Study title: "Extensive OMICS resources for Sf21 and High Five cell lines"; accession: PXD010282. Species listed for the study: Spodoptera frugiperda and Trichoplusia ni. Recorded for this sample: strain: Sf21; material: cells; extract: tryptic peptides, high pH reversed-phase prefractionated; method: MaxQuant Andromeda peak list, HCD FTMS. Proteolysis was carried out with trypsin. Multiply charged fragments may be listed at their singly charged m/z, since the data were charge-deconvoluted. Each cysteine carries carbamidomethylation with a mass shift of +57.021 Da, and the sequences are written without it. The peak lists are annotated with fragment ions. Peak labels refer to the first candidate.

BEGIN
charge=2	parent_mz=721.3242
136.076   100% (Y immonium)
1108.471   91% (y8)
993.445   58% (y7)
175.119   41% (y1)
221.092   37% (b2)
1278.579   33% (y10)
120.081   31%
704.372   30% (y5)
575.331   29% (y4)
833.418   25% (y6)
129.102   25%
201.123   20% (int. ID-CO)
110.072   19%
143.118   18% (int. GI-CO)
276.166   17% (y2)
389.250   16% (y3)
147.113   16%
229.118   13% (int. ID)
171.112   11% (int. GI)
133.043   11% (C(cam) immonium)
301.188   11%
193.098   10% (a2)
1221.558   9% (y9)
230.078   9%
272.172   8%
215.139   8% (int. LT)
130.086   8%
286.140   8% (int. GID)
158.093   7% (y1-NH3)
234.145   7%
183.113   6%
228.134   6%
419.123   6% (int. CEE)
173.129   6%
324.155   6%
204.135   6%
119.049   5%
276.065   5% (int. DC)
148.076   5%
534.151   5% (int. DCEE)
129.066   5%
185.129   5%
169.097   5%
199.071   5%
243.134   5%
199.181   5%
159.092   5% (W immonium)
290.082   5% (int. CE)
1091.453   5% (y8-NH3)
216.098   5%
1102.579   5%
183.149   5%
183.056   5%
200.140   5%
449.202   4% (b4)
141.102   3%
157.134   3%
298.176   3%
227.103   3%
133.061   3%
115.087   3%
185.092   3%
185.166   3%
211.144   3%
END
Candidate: YGIDCEEWLTR [firm]
Modifications: only the fixed ones | Backbone bonds with an ion: 10 of 10 | Precursor neutral mass: 1440.634 Da | Order not shown by the fragments: none